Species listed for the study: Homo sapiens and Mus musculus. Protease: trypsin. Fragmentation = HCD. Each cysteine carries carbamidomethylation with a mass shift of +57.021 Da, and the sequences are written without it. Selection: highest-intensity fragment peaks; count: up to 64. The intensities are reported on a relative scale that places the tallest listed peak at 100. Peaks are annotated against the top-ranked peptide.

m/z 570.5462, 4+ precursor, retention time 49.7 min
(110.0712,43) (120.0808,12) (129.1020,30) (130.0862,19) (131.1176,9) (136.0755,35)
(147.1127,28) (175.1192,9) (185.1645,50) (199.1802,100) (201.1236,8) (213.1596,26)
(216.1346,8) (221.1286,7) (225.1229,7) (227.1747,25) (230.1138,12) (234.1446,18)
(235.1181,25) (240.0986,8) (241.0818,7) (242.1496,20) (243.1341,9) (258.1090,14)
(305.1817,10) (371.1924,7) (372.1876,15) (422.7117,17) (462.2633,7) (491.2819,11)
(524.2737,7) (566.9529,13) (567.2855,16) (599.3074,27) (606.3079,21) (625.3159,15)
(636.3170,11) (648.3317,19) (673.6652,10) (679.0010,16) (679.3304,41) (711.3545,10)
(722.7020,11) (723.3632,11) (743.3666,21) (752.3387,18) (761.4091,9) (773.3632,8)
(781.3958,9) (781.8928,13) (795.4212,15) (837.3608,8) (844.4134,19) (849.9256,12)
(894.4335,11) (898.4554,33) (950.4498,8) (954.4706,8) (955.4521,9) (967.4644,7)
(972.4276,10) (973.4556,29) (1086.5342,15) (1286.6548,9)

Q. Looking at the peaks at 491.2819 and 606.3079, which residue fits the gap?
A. Here the gap is 115.0260, a match for aspartate (D) with its residue mass of 115.0269.

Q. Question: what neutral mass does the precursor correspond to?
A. Neutral mass: 2278.156 Da; formula: (m/z − 1.00728) × 4.

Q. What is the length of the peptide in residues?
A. Length: 20 residues.

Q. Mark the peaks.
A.
147.1127: y1
234.1446: y2
305.1817: y3
491.2819: y5
606.3079: y6
743.3666: y7
372.1876: y7++
844.4134: y8
422.7117: y8++
973.4556: y9
1086.5342: y10
1286.6548: y12
781.3958: y14++
849.9256: y15++
566.9529: y15+++
898.4554: y16++
599.3074: y16+++
722.7020: y19+++
227.1747: b2
129.1020: y1-H2O
130.0862: y1-NH3
216.1346: y2-H2O
955.4521: y9-H2O
199.1802: a2
201.1236: int(SL)
225.1229: int(LE-H2O)
230.1138: int(QE-CO)
235.1181: int(PH)
240.0986: int(QE-H2O)
242.1496: int(LQ)
243.1341: int(LE)
258.1090: int(QE)
371.1924: int(LQE)
110.0712: immonium H
120.0808: immonium F
567.2855: y15+++ M+1
781.8928: y14++ M+1

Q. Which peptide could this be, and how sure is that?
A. ILQEPHFQSLLETHDSVASK (99%)

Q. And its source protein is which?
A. MAGUK p55 subfamily member 2 (MPP2, Q14168, Homo sapiens), residues 118 to 137; the same sequence is also encoded elsewhere (other genes: 1).

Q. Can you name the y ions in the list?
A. y1, y2, y3, y5, y6, y7, y8, y9, y10, y12, y14, y15, y16 and y19.